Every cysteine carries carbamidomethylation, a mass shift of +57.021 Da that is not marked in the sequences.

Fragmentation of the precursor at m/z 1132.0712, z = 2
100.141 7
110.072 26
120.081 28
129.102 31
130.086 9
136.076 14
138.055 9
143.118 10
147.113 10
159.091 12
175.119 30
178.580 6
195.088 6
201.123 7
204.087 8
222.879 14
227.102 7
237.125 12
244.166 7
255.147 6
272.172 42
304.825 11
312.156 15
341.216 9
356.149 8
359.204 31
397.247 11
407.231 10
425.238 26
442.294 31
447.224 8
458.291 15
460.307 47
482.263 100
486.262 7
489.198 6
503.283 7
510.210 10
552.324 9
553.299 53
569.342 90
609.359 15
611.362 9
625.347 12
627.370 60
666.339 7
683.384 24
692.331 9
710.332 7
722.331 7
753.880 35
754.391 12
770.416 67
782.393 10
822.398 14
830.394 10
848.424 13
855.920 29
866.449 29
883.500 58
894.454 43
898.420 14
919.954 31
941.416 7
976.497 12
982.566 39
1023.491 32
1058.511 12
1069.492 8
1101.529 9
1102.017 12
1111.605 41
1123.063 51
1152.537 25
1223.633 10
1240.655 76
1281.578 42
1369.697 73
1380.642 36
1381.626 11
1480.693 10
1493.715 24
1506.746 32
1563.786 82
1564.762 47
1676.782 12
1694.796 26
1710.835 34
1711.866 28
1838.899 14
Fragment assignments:
y1+ +R: 175.119
y2+ +P: 272.172
y3+ +S: 359.204
y5+ +PL: 569.342
y6+ +N: 683.384
y7+ +S: 770.416
y8+ +I: 883.500
y9+ +V: 982.566
y10+ +E: 1111.605
y11+ +E: 1240.655
y12+ +E: 1369.697
y13+ +H: 1506.746
y13++: 753.880
y14+ +G: 1563.786
y14++: 782.393
y15+ +F: 1710.835
y15++: 855.920
y17+ +GA: 1838.899
y17++: 919.954
y18++ +L: 976.497
b3+ +[-17.0265]-QVT: 312.156
b4+ +L: 425.238
b5+ +G: 482.263
b6+ +A: 553.299
b9+ +FGH: 894.454
b10+ +E: 1023.491
b11+ +E: 1152.537
b12+ +E: 1281.578
b13+ +V: 1380.642
b14+ +I: 1493.715
b16+ +SN: 1694.796
y2-NH3+: 255.147
y11-NH3+: 1223.633
b4-H2O+: 407.231
b16-H2O+: 1676.782
a4+: 397.247
a9+: 866.449
parent-H2O++: 1123.063
internal GH: 195.088
internal VT: 201.123
imm. H: 110.072
imm. F: 120.081
Top candidate: [-17.0265]-QVTLGAFGHEEEVISNPLSPR (99%)
Modified residues: cyclisation to pyroglutamate on the N-terminus
Elemental formula: C100H155N27O33
Calculated mass: 2262.1281 Da
Precursor neutral mass: 2262.128 Da
Order not shown by the fragments: Q1-T3, P17-L18

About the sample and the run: The specimen is from Homo sapiens. Conditions of this sample: material: liver tissue; method: LC-MS/MS, Q Exactive HF. enzyme=trypsin. Method used for fragmentation: HCD.